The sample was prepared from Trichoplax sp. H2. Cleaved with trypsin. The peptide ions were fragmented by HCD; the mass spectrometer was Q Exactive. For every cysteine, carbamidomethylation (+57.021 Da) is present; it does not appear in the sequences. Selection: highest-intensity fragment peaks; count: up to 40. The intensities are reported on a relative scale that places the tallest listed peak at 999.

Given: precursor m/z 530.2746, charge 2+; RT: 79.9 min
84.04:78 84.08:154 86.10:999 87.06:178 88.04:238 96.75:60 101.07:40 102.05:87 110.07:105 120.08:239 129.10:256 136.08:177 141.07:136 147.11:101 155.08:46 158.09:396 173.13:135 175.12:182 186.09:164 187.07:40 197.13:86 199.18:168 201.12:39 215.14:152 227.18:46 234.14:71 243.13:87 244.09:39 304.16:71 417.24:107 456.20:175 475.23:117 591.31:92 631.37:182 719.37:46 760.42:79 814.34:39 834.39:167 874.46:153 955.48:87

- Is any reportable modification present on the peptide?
  Negative.

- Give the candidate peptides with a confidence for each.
  NANETLLER (near certain)

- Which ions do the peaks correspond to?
  * 84.04 = E-H2O immonium
* 86.10 = L/I immonium
* 87.06 = a1
* 102.05 = E immonium
* 158.09 = a2
* 175.12 = y1
* 186.09 = b2
* 197.13 = internal-TL-H2O
* 199.18 = internal-LL-CO
* 215.14 = internal-TL
* 227.18 = internal-LL
* 243.13 = internal-LE
* 244.09 = internal-NE
* 304.16 = y2
* 417.24 = y3
* 631.37 = y5
* 760.42 = y6
* 874.46 = y7

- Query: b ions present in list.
  b2.

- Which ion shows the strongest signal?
  m/z 86.10 = L/I immonium; the immonium ion of leucine or isoleucine.

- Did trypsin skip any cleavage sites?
  None present.